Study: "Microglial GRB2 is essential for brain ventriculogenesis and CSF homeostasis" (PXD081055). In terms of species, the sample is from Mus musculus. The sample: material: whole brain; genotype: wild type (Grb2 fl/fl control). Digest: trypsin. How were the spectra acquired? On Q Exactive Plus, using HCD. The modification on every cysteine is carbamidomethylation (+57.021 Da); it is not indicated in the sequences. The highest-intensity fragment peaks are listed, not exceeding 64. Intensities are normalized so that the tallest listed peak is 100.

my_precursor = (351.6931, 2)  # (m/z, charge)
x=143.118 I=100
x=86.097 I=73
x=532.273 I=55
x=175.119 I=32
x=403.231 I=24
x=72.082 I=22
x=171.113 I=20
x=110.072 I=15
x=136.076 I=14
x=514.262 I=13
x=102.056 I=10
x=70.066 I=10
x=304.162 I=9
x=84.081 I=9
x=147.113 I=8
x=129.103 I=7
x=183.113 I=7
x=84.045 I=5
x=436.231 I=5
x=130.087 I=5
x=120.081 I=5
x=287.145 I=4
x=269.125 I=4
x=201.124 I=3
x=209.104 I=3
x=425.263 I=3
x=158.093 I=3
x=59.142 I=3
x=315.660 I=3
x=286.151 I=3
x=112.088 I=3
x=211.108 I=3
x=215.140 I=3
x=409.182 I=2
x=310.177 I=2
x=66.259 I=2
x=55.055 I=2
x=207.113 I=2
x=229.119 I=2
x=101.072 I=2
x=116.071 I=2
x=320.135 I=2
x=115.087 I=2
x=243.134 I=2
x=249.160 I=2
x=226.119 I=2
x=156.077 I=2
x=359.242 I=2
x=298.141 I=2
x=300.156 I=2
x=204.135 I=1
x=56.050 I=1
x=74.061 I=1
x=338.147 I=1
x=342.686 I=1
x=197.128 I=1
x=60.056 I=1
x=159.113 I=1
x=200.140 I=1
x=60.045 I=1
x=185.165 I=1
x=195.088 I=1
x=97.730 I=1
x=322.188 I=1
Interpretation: AVEGAAGK (leaning)
Precursor neutral mass: 701.372 Da
Marked peaks:
- a2, 143.118
- y6, 532.273
- y5, 403.231
- Imm-V, 72.082
- b2, 171.113
- y6-H2O, 514.262
- Imm-E, 102.056
- Imm-K-NH3, 84.081
- y1, 147.113
- y1-H2O, 129.103
- Imm-E-H2O, 84.045
- y1-NH3, 130.087
- internal VE-CO, 201.124
- internal VE-H2O, 211.108
- internal VE, 229.119
- b3, 300.156
- y2, 204.135
- precursor-H2O²⁺, 342.686